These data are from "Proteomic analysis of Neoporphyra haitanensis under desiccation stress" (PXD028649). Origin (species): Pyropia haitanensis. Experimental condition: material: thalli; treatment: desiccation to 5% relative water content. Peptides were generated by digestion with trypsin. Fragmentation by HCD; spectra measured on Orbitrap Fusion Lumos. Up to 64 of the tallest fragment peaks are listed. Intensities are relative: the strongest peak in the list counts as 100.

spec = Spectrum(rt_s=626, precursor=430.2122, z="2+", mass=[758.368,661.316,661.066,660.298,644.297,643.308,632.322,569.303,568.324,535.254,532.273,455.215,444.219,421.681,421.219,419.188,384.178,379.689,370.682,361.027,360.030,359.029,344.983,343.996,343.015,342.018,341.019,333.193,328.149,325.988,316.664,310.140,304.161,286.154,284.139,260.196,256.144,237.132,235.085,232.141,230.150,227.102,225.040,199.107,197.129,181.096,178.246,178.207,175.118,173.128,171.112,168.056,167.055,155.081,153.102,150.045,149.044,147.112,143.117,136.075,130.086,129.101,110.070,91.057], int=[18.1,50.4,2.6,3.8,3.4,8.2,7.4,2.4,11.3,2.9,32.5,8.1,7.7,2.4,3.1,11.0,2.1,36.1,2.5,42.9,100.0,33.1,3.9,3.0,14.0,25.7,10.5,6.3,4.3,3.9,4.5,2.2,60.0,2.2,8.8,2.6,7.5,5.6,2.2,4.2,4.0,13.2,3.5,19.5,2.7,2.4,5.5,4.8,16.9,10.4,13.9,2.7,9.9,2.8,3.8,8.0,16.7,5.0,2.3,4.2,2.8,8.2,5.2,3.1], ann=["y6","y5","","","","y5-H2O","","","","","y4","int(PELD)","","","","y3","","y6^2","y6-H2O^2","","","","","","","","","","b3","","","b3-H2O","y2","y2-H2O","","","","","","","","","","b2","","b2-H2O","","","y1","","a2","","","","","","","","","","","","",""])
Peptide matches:
  TPELDER	99%
Modified residues: none
Formula: C35H58N10O15
Calculated monoisotopic mass: 858.4083 Da
Precursor mass error: +1.8 ppm
From protein: Uncharacterized protein (I4F81_000713, A0ACC3BJF5)
Order not shown by the fragments: none